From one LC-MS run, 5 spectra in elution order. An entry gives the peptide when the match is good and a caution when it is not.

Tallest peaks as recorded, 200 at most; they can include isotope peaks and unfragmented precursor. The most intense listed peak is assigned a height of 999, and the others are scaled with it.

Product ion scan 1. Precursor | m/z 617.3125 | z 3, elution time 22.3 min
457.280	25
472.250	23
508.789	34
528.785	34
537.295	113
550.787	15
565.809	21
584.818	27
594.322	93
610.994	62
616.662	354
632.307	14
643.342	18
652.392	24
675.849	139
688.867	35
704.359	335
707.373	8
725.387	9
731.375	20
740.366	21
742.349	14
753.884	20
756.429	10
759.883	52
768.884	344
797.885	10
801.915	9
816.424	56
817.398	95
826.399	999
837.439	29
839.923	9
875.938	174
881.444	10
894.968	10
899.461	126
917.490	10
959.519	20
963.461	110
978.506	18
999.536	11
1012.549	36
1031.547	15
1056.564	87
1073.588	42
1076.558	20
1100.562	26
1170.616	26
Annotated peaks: no assignments
Candidate sequences: no peptide assigned
Precursor neutral mass: 1848.916 Da

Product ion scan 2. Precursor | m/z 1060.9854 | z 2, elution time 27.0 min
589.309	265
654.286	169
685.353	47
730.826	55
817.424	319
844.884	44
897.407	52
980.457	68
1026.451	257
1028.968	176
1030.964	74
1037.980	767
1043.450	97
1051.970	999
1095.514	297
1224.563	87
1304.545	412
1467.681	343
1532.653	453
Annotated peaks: 589.309: b5 | 654.286: y5 | 817.424: b7 | 897.407: y7 | 1026.451: y8 | 1051.970: precursor-H2O++ | 1095.514: b9 | 1224.563: b10 | 1304.545: y10 | 1467.681: b12 | 1532.653: y12
Candidate sequences:
  RIGFDLDYDEKDS(fo)SYNR: speculative
  RIGFDLDYDEKDSS(fo)YNR: speculative
Positional isomers that this scan does not fully resolve.
Precursor neutral mass: 2119.956 Da

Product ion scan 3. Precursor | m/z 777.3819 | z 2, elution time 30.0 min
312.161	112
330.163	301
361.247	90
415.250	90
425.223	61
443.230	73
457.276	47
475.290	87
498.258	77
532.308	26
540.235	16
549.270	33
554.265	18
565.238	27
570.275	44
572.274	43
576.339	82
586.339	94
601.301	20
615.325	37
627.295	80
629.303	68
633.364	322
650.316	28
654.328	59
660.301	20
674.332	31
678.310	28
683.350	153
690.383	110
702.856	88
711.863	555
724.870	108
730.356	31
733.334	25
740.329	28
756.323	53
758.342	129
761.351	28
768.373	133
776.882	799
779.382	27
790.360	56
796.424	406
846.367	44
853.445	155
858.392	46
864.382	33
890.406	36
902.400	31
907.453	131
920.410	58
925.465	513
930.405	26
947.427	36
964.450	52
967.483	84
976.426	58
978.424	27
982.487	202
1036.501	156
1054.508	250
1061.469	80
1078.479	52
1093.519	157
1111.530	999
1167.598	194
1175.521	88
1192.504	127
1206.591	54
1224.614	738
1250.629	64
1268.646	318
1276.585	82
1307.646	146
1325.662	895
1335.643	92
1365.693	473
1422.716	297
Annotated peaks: 361.247: y3 | 425.223: b4-H2O | 443.230: b4 | 457.276: y4-H2O | 475.290: y4 | 498.258: internal PTLE(cam) | 576.339: y5 | 601.301: a5 | 629.303: b5 | 633.364: y6 | 654.328: y11-H2O++ | 702.856: y12-H2O++ | 711.863: y12++ | 740.329: b6-H2O | 758.342: b6 | 768.373: precursor-H2O++ | 790.360: internal PTLE(cam)EY | 796.424: y7 | 907.453: y8-H2O | 925.465: y8 | 978.424: b8 | 1061.469: b9-H2O | 1093.519: y9-H2O | 1111.530: y9 | 1175.521: b10-H2O | 1224.614: y10 | 1307.646: y11-H2O | 1325.662: y11 | 1422.716: y12
Candidate sequences:
  MPTLE(cam)EYGTNLTK: tentative
  MPTLEE(cam)YGTNLTK: speculative
Positional isomers that this scan does not fully resolve.
Precursor neutral mass: 1552.749 Da

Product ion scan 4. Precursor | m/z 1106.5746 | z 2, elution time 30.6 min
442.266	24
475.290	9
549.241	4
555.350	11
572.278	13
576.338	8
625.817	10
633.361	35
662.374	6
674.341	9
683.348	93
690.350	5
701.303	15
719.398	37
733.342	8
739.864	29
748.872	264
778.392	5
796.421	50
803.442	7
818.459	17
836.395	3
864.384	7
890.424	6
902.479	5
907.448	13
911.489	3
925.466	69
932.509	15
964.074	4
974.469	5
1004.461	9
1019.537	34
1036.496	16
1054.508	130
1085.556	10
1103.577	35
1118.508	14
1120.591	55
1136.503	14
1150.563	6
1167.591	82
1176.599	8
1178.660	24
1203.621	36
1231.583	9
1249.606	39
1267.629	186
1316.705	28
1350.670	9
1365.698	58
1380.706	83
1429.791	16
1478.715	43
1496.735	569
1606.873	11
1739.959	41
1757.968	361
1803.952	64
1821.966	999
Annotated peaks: 442.266: internal NTLL | 662.374: y6 | 719.398: y7 | 818.459: y8 | 902.479: y17-H2O++ | 911.489: y17++ | 932.509: y9 | 1019.537: y10 | 1103.577: y11-NH3 | 1120.591: y11 | 1176.599: b10-NH3 | 1203.621: y12-CH4SO | 1249.606: y12-H2O | 1267.629: y12 | 1316.705: y13-CH4SO | 1380.706: y13 | 1429.791: y14-CH4SO | 1606.873: y15 | 1757.968: y17-CH4SO | 1803.952: y17-H2O | 1821.966: y17
Candidate sequences:
  DFKNTLLIM(ox)TSNVGSSVIEK: good
Precursor error: -5.0 ppm | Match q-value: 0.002 | Precursor neutral mass: 2211.135 Da

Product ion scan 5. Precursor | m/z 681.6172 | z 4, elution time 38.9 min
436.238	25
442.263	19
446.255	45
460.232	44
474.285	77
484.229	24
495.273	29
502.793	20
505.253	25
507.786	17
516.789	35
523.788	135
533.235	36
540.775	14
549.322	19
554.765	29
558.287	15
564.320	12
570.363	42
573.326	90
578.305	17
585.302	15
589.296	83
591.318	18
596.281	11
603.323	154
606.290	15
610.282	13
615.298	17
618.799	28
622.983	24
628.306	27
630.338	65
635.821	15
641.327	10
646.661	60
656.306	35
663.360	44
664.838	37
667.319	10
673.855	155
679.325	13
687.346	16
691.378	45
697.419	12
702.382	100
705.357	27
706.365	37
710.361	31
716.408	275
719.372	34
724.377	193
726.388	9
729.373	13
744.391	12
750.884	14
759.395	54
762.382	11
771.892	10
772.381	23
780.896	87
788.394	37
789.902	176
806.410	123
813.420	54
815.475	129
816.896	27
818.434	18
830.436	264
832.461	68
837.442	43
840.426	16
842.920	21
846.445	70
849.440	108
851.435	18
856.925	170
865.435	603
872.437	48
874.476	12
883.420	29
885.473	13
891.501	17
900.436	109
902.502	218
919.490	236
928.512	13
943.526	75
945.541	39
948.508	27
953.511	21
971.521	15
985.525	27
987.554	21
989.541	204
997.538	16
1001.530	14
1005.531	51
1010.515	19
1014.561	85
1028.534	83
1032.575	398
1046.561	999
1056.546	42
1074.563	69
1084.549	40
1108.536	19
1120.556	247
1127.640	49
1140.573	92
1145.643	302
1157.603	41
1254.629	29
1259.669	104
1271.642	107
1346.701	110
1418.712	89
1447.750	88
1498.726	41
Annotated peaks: 442.263: internal NTLL | 474.285: y4 | 495.273: y9++ | 507.786: b9-H2O++ | 516.789: b9++ | 523.788: y10++ | 564.320: b10-H2O++ | 573.326: b10++ | 585.302: y5-H2O | 591.318: b5 | 603.323: y5 | 630.338: y12++ | 673.855: y13++ | 687.346: b6-H2O | 705.357: b6 | 716.408: y6 | 724.377: y14++ | 780.896: b14-H2O++ | 788.394: b7-H2O | 789.902: b14++ | 806.410: b7 | 815.475: y7 | 830.436: b15-H2O++ | 837.442: y16-H2O++ | 846.445: y16++ | 885.473: y8-NH3 | 902.502: y8 | 919.490: b8 | 971.521: y9-H2O | 989.541: y9 | 1001.530: y19-NH3++ | 1014.561: b9-H2O | 1028.534: y10-H2O | 1032.575: b9 | 1046.561: y10 | 1127.640: b10-H2O | 1145.643: b10 | 1259.669: y12 | 1346.701: y13 | 1447.750: y14
Candidate sequences:
  TVDFKNTLLIMTSNVGSSVIEK(cam)GGR: fair
Precursor neutral mass: 2722.440 Da

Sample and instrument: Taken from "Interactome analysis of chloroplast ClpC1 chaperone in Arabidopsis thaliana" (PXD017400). The sample derives from Arabidopsis thaliana. Recorded for this sample: material: rosette leaf, StrepTactin affinity eluate. The digesting enzyme was trypsin. Measurements were performed with Q Exactive as the instrument.